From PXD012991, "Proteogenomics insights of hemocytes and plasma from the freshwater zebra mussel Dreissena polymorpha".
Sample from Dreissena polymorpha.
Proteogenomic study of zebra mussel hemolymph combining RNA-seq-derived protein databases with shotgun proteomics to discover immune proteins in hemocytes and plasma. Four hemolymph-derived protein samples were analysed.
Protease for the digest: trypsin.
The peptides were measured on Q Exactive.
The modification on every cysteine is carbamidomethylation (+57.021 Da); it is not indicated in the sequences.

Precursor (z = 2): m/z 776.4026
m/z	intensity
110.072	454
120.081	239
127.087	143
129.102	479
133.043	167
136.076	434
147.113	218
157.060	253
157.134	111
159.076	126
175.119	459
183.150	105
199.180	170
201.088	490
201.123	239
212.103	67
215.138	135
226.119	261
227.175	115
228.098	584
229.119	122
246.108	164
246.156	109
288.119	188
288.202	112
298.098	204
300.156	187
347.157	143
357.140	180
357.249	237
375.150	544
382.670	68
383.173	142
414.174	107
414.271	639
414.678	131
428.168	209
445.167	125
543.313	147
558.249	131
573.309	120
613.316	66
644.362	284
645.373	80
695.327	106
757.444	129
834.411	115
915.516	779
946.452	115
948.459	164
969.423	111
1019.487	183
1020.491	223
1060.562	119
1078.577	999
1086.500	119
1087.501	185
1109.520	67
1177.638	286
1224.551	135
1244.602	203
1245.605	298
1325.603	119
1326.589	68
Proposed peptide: SSAEVYGTLTEGPLK
Confidence: 99%
Elemental formula: C68H110N16O25
Mass error: +5.1 ppm
Matched intensity: 57%
Bonds covered: 10 of 14
Ion assignments: y1-H2O = 129.102, imm Y = 136.076, y1 = 147.113, b2-H2O = 157.060, int(SA) = 159.076, int(AE) = 201.088, int(EV-CO) = 201.123, int(TL) = 215.138, b3-H2O = 228.098, int(EV) = 229.119, b3 = 246.108, int(SAE) = 288.119, int(AEV) = 300.156, a4 = 347.157, b4-H2O = 357.140, y3 = 357.249, b4 = 375.150, y4 = 414.271, y5 = 543.313, y6 = 644.362, y7 = 757.444, y9 = 915.516, y10-H2O = 1060.562, y10 = 1078.577, y11 = 1177.638